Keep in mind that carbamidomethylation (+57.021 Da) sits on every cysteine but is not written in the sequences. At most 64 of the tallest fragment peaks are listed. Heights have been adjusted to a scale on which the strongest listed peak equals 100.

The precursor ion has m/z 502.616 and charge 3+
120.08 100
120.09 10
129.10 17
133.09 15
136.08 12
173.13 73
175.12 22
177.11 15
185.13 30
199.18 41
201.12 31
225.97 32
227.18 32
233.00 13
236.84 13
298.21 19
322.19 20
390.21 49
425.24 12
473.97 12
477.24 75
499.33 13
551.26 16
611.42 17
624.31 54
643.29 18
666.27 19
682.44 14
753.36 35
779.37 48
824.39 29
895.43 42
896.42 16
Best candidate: SLLALIAAEFSGASR (99%)
Molecular formula: C67H112N18O21 | Calculated monoisotopic mass: 1504.8249 Da | Bonds covered: 8 of 14 | Observed mass: 1504.826 Da | Order taken from the database: S1-L2, L3-I6, G12-S14
Annotation:
120.08 100 F immonium
120.09 10 ?
129.10 17 ?
133.09 15 ?
136.08 12 ?
173.13 73 a2
175.12 22 y1
177.11 15 ?
185.13 30 int(LA)
199.18 41 int(LL-CO)
201.12 31 b2
225.97 32 ?
227.18 32 int(LL)
233.00 13 ?
236.84 13 ?
298.21 19 int(LLA)
322.19 20 ?
390.21 49 y4
425.24 12 ?
473.97 12 ?
477.24 75 y5
499.33 13 ?
551.26 16 ?
611.42 17 b6
624.31 54 y6
643.29 18 ?
666.27 19 ?
682.44 14 b7
753.36 35 y7
779.37 48 ?
824.39 29 y8
895.43 42 y9
896.42 16 ?

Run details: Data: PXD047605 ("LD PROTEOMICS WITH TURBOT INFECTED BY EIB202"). organism=Scophthalmus maximus. The sample: material: liver lipid droplets; time: 48 hours post-injection; treatment: PBS injection (control). Proteins were cut into peptides with trypsin. Peptides were fragmented with HCD and the spectra were recorded on Q Exactive HF.